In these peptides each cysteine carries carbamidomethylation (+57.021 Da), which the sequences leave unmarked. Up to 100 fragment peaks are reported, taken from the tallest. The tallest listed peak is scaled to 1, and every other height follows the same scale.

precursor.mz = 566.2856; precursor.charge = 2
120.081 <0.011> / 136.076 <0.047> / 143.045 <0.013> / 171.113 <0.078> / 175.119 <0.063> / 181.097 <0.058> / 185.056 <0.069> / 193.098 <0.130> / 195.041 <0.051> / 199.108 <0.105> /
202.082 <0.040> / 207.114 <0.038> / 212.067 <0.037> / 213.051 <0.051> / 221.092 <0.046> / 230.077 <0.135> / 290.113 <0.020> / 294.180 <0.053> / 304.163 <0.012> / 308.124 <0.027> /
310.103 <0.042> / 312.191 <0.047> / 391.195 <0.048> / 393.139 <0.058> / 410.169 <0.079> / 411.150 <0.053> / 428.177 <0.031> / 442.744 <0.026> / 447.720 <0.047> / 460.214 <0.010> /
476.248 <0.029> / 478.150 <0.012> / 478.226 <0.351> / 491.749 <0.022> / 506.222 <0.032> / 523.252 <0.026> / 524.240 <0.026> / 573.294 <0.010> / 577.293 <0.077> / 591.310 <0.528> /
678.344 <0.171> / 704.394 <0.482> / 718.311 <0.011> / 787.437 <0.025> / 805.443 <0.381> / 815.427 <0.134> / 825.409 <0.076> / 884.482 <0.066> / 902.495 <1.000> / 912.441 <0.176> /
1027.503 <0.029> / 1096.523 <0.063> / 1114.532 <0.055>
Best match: DNPTLLSSER - very strong
Monoisotopic mass: 1130.5568 Da
Bonds covered: 8 of 9
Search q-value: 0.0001
Source protein: Protein-L-isoaspartate O-methyltransferase (LOC113497253, A0A7E5VWP2)
Residues: 126-135
Species: Trichoplusia ni
Order taken from the database: D1-N2
Assignments: 175.119 y1; 304.163 y2; 391.195 y3; 478.226 y4; 591.310 y5; 704.394 y6; 805.443 y7; 902.495 y8; 230.077 b2; 428.177 b4; 460.214 y4-H2O; 573.294 y5-H2O; 787.437 y7-H2O; 884.482 y8-H2O; 442.744 y8-H2O 2+; 212.067 b2-H2O; 213.051 b2-NH3; 310.103 b3-NH3; 410.169 b4-H2O; 411.150 b4-NH3; 523.252 b5-H2O; 524.240 b5-NH3; 202.082 a2; 171.113 internal PT-CO; 181.097 internal PT-H2O; 199.108 internal PT; 294.180 internal PTL-H2O; 312.191 internal PTL

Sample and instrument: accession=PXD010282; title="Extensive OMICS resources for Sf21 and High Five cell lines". The study covers Spodoptera frugiperda and Trichoplusia ni. Experimental condition: strain: High Five; material: cells; extract: tryptic peptides, high pH reversed-phase prefractionated; method: MaxQuant Andromeda peak list, HCD FTMS. Protease used: trypsin. Where isotope peaks gave a fragment's charge, it was converted to its singly charged m/z.